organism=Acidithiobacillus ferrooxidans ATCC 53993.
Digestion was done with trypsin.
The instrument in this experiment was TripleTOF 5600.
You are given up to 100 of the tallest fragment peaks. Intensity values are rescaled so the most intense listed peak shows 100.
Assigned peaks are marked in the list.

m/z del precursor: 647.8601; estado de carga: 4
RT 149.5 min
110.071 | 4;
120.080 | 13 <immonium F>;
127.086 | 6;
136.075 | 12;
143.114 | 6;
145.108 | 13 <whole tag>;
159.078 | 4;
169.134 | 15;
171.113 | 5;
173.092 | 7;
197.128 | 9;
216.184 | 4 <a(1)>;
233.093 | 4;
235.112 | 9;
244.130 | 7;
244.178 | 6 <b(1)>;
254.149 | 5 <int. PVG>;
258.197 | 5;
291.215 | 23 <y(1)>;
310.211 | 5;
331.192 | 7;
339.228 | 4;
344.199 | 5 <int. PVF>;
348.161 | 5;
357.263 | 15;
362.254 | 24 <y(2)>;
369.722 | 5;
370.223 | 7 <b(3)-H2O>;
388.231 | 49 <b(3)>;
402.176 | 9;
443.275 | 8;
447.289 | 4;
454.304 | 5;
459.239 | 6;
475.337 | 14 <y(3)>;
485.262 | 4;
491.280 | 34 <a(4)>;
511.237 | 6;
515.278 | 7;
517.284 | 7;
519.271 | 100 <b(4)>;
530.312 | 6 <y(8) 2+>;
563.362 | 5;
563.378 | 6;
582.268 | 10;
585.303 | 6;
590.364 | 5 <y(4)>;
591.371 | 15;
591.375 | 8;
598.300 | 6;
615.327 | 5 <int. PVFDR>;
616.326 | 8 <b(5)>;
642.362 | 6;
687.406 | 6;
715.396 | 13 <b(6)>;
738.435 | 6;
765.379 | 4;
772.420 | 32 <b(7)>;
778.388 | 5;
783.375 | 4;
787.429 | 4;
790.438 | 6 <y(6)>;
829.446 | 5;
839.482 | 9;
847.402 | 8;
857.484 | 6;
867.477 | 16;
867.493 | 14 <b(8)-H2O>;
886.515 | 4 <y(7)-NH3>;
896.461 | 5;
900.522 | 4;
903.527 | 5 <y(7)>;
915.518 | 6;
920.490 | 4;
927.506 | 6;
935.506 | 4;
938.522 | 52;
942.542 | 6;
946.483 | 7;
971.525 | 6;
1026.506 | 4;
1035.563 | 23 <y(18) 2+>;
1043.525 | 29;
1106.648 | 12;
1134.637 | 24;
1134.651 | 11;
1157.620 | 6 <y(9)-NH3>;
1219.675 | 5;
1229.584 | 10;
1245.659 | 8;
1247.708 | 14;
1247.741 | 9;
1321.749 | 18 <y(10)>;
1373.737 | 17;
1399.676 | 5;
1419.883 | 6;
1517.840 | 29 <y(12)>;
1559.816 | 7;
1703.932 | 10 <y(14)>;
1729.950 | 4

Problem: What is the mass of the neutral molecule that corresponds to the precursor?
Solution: Multiplying (m/z − 1.00728) by 4 gives a neutral mass of 2587.411 Da.

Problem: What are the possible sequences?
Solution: [iTRAQ4plex]-VSGMPVGLGEPVFDRLEADIAK[iTRAQ4plex] (confidence 99%)

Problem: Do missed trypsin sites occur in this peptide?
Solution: 1; cleavage was missed after R15.

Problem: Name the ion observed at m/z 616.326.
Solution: The annotation at m/z 616.326 is b(5), which stands for the first 5 residues (VSGMP), charge 1+.